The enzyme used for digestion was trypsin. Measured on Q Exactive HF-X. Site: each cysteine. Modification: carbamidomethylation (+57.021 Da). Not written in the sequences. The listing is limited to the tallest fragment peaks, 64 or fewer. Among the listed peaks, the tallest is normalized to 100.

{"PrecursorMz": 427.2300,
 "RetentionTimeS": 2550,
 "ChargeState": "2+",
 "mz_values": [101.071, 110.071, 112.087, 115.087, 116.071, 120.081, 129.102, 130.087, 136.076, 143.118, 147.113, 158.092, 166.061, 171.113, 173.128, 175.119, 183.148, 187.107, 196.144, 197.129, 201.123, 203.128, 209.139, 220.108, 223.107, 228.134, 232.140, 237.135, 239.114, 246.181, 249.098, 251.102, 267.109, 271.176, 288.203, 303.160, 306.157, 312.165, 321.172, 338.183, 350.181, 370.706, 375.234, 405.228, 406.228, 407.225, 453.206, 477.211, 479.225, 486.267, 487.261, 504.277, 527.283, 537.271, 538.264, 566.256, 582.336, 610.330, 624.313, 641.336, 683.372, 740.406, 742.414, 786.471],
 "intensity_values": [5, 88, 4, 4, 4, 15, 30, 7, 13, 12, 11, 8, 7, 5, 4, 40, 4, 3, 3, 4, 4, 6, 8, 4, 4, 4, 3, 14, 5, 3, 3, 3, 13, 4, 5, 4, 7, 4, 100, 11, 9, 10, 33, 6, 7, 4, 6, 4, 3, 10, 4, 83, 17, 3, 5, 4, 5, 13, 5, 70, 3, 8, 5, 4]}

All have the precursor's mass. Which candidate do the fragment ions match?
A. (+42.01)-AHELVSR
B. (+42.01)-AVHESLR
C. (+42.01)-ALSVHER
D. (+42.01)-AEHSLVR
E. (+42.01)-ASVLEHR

B ((+42.01)-AVHESLR).

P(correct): 0.99
Fragment assignments: imm H = 110.071, imm R-NH3 = 112.087, y1-NH3 = 158.092, internal SL-CO = 173.128, y1 = 175.119, internal SL = 201.123, internal VH-CO = 209.139, internal VH = 237.135, internal HE-CO = 239.114, internal HE-H2O = 249.098, internal HE = 267.109, y2-NH3 = 271.176, y2 = 288.203, y5-H2O(2+) = 312.165, y5(2+) = 321.172, b3 = 350.181, y6(2+) = 370.706, y3 = 375.234, internal VHES = 453.206, b4 = 479.225, y4-H2O = 486.267, y4 = 504.277, a5 = 538.264, b5 = 566.256, y5-NH3 = 624.313, y5 = 641.336, y6 = 740.406